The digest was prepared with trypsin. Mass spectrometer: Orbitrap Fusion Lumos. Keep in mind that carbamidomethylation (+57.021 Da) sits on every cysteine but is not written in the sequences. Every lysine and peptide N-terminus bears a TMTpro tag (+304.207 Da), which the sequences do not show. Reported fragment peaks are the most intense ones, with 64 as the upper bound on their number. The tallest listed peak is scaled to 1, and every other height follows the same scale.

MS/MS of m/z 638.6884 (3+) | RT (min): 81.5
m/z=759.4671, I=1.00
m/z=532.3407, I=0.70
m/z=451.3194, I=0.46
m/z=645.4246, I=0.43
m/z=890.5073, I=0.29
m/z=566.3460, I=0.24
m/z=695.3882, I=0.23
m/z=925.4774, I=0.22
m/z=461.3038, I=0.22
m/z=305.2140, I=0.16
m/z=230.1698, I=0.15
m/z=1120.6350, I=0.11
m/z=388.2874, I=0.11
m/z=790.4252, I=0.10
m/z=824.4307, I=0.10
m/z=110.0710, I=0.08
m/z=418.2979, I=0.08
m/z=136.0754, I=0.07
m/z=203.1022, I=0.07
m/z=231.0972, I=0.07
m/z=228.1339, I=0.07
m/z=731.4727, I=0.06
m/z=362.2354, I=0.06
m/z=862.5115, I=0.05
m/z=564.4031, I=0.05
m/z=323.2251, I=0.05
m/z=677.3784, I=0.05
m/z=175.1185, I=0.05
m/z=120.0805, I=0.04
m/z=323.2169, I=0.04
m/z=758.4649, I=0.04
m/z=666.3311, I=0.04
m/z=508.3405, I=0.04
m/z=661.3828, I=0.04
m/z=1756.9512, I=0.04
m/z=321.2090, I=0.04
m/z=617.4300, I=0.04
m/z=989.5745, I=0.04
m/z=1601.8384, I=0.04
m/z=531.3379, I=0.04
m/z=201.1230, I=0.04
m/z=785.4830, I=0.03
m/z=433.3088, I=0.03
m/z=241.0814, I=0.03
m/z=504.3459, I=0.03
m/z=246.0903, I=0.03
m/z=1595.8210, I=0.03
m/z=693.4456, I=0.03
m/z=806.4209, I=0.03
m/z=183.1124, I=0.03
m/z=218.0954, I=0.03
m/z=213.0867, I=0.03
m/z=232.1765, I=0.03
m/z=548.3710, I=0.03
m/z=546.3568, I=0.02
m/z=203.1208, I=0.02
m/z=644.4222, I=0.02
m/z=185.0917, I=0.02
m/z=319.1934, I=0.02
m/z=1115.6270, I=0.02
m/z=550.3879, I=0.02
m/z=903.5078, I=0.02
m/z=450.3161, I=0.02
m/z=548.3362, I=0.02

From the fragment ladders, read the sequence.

The neutral mass is 1913.043 Da for the 3+ precursor at m/z 638.6884.

The y ladder begins at 19.018 (water plus a proton) and is read from the C-terminus:
y1 451.3194: +432.3016 = K(+304.21)
y2 566.3460: +115.0266 = D
y3 695.3882: +129.0422 = E
y4 824.4307: +129.0425 = E
y5 925.4774: +101.0467 = T
Difference between MH+ and the last y ion: 988.57 = residues not identified by this step

b series, read from the N-terminus, beginning at a proton (1.007):
b1 362.2354: +361.2281 = G with the terminal +304.21
b2 461.3038: +99.0684 = V
b3 532.3407: +71.0369 = A
b4 645.4246: +113.0839 = L/I
b5 759.4671: +114.0425 = N
b6 890.5073: +131.0402 = M
b7 989.5745: +99.0672 = V

The peptide comes out as GVAINMVTEEDK, calculated mass 1913.043 Da. The mass differences alone cannot distinguish L from I.

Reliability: 99%
Fragment ions: 183.1124: internal-VT-H2O, 201.1230: internal-VT, 203.1022: internal-TE-CO, 213.0867: internal-TE-H2O, 218.0954: internal-NM-CO, 228.1339: internal-IN, 231.0972: internal-TE, 246.0903: internal-NM, 305.2140: intact tag, 362.2354: b1, 433.3088: a2, 451.3194: y1, 461.3038: b2, 504.3459: a3, 532.3407: b3, 548.3362: y2-H2O, 566.3460: y2, 617.4300: a4, 645.4246: b4, 677.3784: y3-H2O, 695.3882: y3, 731.4727: a5, 759.4671: b5, 806.4209: y4-H2O, 824.4307: y4, 862.5115: a6, 890.5073: b6, 925.4774: y5, 989.5745: b7